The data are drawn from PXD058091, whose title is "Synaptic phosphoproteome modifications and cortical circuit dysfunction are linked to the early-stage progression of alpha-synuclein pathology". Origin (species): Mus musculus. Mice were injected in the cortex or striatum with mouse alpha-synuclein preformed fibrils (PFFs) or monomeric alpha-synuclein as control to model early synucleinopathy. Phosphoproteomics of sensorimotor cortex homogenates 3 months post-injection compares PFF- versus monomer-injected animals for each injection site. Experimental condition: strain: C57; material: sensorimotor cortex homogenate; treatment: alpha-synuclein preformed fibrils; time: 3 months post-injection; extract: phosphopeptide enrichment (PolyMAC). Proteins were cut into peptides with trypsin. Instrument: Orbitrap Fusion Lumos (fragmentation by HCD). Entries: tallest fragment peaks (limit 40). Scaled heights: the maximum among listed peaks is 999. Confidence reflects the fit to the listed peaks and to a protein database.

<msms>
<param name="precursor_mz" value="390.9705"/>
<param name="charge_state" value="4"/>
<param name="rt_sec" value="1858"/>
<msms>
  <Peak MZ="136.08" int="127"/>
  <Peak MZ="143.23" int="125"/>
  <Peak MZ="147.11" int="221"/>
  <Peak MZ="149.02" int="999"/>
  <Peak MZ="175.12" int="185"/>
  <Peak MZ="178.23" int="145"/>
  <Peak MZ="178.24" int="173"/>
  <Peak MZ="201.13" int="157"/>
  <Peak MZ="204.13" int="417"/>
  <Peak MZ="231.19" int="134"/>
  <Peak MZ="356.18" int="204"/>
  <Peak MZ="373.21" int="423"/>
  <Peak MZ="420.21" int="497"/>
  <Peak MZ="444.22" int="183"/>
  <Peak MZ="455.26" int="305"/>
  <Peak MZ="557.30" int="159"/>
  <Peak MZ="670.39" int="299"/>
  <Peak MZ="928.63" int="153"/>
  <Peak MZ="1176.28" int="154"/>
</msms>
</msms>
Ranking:
#1 GRTELLKETISEGK: probable
Modified residues: none; Elemental formula: C66H117N19O24; Theoretical neutral mass: 1559.8519 Da; Error: +0.6 ppm; Share of listed intensity explained: 41%; Cleavages seen: 6 of 13; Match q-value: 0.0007
Interpreted peaks: 147.11 [y1], 204.13 [y2], 420.21 [y4], 444.22 [b4], 455.26 [b8-H2O^2], 557.30 [b5], 670.39 [b6]